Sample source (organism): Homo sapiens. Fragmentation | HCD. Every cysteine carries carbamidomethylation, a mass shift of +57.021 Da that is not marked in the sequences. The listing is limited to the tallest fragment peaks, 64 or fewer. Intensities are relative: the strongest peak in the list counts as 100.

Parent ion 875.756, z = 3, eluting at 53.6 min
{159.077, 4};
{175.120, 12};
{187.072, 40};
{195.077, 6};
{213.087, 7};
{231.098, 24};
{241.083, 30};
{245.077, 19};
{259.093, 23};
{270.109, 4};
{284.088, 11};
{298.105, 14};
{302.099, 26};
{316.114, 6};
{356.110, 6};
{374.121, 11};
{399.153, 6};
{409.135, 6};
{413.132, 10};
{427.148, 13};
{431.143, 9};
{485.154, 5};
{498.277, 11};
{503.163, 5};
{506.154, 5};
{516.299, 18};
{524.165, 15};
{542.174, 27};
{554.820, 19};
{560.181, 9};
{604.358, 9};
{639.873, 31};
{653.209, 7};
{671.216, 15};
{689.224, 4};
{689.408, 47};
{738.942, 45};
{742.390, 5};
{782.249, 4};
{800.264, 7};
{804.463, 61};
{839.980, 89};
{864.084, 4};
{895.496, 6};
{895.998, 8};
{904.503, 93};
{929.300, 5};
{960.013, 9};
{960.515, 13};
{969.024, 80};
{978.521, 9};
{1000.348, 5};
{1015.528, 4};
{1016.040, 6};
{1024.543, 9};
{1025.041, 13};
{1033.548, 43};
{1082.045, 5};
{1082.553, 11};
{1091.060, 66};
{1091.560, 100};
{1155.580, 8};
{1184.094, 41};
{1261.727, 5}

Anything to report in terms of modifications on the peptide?
Negative.

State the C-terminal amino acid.
Arginine, symbol R.

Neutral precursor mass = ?
Mass (neutral) 2624.246 Da, computed as (m/z − 1.00728) × 3.

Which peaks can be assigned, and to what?
159.077 [int EG-CO] | 175.120 [y1] | 187.072 [int EG] | 231.098 [a2] | 241.083 [b2-H2O] | 245.077 [int ED] | 259.093 [b2] | 284.088 [int GED-H2O] | 298.105 [b3-H2O] | 302.099 [int GED] | 316.114 [b3] | 356.110 [int EDE-H2O] | 374.121 [int EDE] | 427.148 [b4-H2O] | 431.143 [int EGED] | 498.277 [y8 2+] | 503.163 [int EDEE] | 516.299 [y4] | 542.174 [b5-H2O] | 554.820 [y9 2+] | 560.181 [b5] | 604.358 [y10 2+] | 639.873 [y11 2+] | 671.216 [b6-H2O] | 689.224 [b6] | 689.408 [y12 2+] | 738.942 [y13 2+] | 742.390 [y6] | 800.264 [b7-H2O] | 804.463 [y14 2+] | 839.980 [y15 2+] | 895.496 [y16-H2O 2+] | 895.998 [y16-H2O 2+ isotope] | 904.503 [y16 2+] | 929.300 [b8-H2O] | 960.013 [y17-H2O 2+] | 960.515 [y17-NH3 2+] | 969.024 [y17 2+] | 978.521 [y8-NH3] | 1000.348 [b9-H2O] | 1024.543 [y18-H2O 2+] | 1025.041 [y18-NH3 2+] | 1033.548 [y18 2+] | 1082.045 [y19-H2O 2+] | 1082.553 [y19-NH3 2+] | 1091.060 [y19 2+] | 1091.560 [y19 2+ isotope] | 1155.580 [y20 2+] | 1184.094 [y21 2+]

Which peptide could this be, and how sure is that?
EEGEDEEEAMVVAVIPRPEPMLR (confident, 99%)

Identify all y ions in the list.
y1, y4, y6, y8, y9, y10, y11, y12, y13, y14, y15, y16, y17, y18, y19, y20 and y21.

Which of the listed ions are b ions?
b2, b3, b5 and b6.